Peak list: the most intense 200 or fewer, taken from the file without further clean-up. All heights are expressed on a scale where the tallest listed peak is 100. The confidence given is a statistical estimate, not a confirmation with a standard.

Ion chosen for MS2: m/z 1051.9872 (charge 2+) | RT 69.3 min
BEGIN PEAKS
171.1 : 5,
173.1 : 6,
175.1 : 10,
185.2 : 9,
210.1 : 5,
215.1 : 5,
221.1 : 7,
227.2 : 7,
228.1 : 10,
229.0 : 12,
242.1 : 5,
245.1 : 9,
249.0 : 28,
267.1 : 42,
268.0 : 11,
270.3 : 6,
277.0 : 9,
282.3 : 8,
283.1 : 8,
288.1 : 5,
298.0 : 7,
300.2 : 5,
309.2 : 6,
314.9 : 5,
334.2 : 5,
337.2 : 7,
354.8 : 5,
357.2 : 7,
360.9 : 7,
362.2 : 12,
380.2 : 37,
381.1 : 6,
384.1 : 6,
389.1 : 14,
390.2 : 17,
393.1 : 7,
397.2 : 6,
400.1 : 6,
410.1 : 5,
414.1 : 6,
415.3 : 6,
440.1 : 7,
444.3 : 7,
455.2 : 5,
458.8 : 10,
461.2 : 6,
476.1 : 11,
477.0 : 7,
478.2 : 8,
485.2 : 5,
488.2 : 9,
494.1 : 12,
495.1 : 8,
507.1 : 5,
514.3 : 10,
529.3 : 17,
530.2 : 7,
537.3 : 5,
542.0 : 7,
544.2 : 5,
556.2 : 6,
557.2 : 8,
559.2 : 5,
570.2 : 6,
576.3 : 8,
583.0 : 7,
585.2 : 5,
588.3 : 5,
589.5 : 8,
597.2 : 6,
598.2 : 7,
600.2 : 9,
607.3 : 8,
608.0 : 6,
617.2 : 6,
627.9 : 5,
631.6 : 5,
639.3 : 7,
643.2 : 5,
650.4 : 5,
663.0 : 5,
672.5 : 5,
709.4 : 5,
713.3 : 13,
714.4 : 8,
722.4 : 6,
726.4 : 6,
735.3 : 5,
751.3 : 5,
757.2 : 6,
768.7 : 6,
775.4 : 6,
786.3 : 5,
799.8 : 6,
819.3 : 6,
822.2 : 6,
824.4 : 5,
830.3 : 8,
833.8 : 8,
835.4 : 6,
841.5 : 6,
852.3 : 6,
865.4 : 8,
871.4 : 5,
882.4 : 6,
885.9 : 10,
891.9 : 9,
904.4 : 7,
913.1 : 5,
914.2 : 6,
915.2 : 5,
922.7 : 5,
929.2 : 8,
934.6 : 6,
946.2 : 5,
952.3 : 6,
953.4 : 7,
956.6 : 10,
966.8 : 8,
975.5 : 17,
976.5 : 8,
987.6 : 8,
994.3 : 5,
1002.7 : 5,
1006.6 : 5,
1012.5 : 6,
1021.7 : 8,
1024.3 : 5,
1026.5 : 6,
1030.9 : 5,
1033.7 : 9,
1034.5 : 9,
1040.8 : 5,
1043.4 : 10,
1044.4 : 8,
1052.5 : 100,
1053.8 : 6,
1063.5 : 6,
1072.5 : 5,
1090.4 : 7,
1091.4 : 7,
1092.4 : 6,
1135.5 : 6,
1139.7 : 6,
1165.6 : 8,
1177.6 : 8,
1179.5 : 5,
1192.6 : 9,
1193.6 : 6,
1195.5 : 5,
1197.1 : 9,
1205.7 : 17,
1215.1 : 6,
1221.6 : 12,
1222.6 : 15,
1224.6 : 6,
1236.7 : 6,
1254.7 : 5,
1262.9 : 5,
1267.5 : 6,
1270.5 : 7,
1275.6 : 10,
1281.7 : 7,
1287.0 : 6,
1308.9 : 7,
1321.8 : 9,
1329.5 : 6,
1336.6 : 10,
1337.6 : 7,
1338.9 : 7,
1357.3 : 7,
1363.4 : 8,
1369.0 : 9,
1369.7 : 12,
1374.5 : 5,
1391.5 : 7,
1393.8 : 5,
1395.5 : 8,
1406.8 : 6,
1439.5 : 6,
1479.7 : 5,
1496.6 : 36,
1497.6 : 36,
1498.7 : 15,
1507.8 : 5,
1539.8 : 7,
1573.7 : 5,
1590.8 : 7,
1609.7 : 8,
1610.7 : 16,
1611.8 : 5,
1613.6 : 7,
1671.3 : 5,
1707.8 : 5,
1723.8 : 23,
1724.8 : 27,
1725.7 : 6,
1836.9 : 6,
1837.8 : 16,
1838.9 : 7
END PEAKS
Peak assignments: {"175.1": "y1 +R", "529.3": "y5", "600.2": "y6 +A", "713.3": "y7 +I", "975.5": "y9 +FD", "1090.4": "y10 +D", "1221.6": "y11 +M", "1336.6": "y12 +D", "1439.5": "y13 +C", "1496.6": "y14 +G", "1609.7": "y15 +L", "1723.8": "y16 +N", "1836.9": "y17 +I", "267.1": "b2 +EH", "380.2": "b3 +I", "494.1": "b4 +N", "607.3": "b5 +L", "882.4": "b8 +GCD", "1072.5": "y10-H2O", "249.0": "b2-H2O", "362.2": "b3-H2O", "381.1": "b3 iso1", "530.2": "y5 iso1", "976.5": "y9 iso1", "1337.6": "y12 iso1", "1497.6": "y14 iso1", "1724.8": "y16 iso1"}
Peptide call: EHINLGCDMDFDIAGPSIR (0.99)
Monoisotopic mass: 2101.9561 Da
Precursor error: +1.8 ppm
Share of listed intensity explained: 24%
From protein: Non-selective voltage-gated ion channel VDAC1 (VDAC1, P21796)
Residues: 121-139
Precursor neutral mass: 2101.960 Da
Residues the ladder does not order: E1-H2, F11-D12, G15-I18

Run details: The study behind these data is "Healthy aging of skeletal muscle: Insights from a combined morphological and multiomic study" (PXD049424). Species: Homo sapiens. Sample details: material: skeletal muscle biopsy; clinical group: healthy (no neuromuscular disorder); extract: whole tissue protein lysate, tryptic digest. Digestion protease: trypsin. Mass spectrometer Orbitrap Fusion Lumos, fragmentation HCD. MS2 resolution: low (0.5 m/z tolerance).